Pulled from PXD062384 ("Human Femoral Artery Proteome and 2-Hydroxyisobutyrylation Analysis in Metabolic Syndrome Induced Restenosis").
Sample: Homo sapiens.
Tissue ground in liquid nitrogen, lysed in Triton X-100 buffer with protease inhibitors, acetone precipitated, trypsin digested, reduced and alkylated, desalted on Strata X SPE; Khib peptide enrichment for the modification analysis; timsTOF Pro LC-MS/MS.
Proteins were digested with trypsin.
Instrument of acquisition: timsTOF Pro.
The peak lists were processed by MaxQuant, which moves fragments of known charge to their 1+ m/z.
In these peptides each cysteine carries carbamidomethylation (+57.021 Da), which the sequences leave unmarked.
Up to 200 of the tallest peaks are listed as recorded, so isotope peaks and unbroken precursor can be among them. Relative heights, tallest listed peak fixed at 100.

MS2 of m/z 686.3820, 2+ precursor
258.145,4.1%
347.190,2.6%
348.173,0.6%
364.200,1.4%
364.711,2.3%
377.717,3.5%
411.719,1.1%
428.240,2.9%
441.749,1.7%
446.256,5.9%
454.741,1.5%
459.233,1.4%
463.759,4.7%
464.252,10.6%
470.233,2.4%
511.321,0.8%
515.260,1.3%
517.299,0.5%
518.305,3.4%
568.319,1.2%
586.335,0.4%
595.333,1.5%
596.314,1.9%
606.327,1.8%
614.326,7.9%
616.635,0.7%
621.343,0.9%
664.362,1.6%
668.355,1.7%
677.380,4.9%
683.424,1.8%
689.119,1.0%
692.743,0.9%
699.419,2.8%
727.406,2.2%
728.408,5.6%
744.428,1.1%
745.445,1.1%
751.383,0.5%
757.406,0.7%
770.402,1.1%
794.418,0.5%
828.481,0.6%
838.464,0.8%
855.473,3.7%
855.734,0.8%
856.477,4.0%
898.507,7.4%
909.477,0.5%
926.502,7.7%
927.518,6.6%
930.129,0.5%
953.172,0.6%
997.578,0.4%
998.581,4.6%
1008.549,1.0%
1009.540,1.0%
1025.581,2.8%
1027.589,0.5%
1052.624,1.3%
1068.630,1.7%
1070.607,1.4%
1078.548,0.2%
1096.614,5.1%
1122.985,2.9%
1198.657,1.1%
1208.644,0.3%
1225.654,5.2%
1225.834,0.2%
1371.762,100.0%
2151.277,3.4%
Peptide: RTQEVLQAVAEK
How sure: 0.99
Mods: none | Chemical formula: C58H102N18O20 | Mass error: -1.7 ppm | Cleavages seen: 8 of 11 | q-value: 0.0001 | Measured neutral mass: 1370.749 Da | Order not fixed by the main ion series: R1-E4
Explained peaks:
1371.762  precursor
614.326  b5
926.502  b8
898.507  a8
446.256  y4
1225.654  b11
1096.614  b10
677.380  precursor-H2O(2+)
463.759  b8(2+)
258.145  y2-H2O
856.477  b7 13C
855.473  b7
428.240  b7(2+)
1025.581  b9
699.419  a6
347.190  y3
727.406  b6
596.314  b5-H2O
515.260  b4
1008.549  b9-NH3
517.299  y5
909.477  b8-NH3
586.335  a5
997.578  a9
1208.644  b11-NH3